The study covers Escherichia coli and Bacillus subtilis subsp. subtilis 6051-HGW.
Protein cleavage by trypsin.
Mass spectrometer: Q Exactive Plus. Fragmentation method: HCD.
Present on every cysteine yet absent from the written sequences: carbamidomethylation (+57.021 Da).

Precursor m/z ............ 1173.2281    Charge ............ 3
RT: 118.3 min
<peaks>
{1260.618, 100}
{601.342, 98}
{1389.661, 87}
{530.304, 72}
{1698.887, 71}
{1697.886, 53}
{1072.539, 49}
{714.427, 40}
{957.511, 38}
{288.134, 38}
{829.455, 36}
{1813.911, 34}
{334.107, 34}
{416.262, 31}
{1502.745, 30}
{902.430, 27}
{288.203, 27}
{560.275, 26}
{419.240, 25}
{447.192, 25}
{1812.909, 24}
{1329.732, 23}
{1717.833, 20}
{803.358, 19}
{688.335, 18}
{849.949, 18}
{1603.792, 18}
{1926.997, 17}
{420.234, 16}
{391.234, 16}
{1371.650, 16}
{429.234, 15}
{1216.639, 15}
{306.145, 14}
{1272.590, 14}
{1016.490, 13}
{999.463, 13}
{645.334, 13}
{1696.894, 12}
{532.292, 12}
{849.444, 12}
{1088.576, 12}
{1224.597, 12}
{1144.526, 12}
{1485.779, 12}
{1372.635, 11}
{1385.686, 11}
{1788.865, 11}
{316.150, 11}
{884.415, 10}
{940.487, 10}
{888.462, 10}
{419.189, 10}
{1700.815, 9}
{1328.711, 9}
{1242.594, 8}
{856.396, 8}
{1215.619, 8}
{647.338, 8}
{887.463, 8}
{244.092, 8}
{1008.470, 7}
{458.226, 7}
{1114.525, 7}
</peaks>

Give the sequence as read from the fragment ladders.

The precursor ion at m/z 1173.2281 carries charge 3+, so its neutral mass is 3516.662 Da.

y series, C-terminal residue first, counted from water plus a proton (19.018):
y2 288.203: +269.185 = a gap that fits L/I + R (order open)
y3 416.262: +128.059 = Q
y4 530.304: +114.042 = N
y5 601.342: +71.038 = A
y6 714.427: +113.085 = L/I
y7 829.455: +115.028 = D
y8 957.511: +128.056 = Q
y9 1072.539: +115.028 = D
y11 1260.618: +188.079 = a gap that fits G + M, or S + T (order open)
y12 1389.661: +129.043 = E
y13 1502.745: +113.084 = L/I
y14 1603.792: +101.047 = T
y15 1717.833: +114.041 = N
y16 1788.865: +71.032 = A
Subtract the last y ion from the whole peptide (MH+): 1728.80 = an unassigned stretch

b ions in order from the N-terminus, measured from a proton (1.007):
b 334.107: +333.100 = a gap that fits M(+15.99) + W (order open)
b 447.192: +113.085 = L/I
b 560.275: +113.083 = L/I
b 688.335: +128.060 = Q
b 803.358: +115.023 = D
b 902.430: +99.072 = V
b 1144.526: +242.096 = a gap that fits N + Q (order open)
b 1272.590: +128.064 = Q
b 1385.686: +113.096 = L/I

Across the two ladders, b 1385.686 to the complement of y 1788.865: 344.13 = an unassigned stretch

Partial sequence: [gap 333.100]LLQDV[gap 242.096]QL[gap 344.13]ANTLE[gap 188.079]DQDLANQ[gap 269.185]. L = Leu or Ile.

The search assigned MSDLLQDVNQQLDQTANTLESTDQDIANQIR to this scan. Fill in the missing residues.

Gap 333.100 -> MSD (333.099)
Gap 242.096 -> NQ (242.102)
Gap 344.13 -> DQT (344.133)
Gap 188.079 -> ST (188.080)
Gap 269.185 -> IR (269.185)
Peptide mass: 3516.664 Da (calculated).

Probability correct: 0.99
Annotated peaks: y11 at 1260.618, y5 at 601.342, y12 at 1389.661, y4 at 530.304, y9 at 1072.539, y6 at 714.427, y8 at 957.511, y7 at 829.455, b3 at 334.107, y3 at 416.262, y13 at 1502.745, b8 at 902.430, y2 at 288.203, b5 at 560.275, b4 at 447.192, y15 at 1717.833, b7 at 803.358, b6 at 688.335, y14 at 1603.792, y12-H2O at 1371.650, SDLL internal at 429.234, b11 at 1272.590, b10 at 1144.526, y12-NH3 at 1372.635, b12 at 1385.686, y16 at 1788.865, SDL internal at 316.150, b8-H2O at 884.415, y8-NH3 at 940.487, y15-NH3 at 1700.815, QD internal at 244.092, LDQT internal at 458.226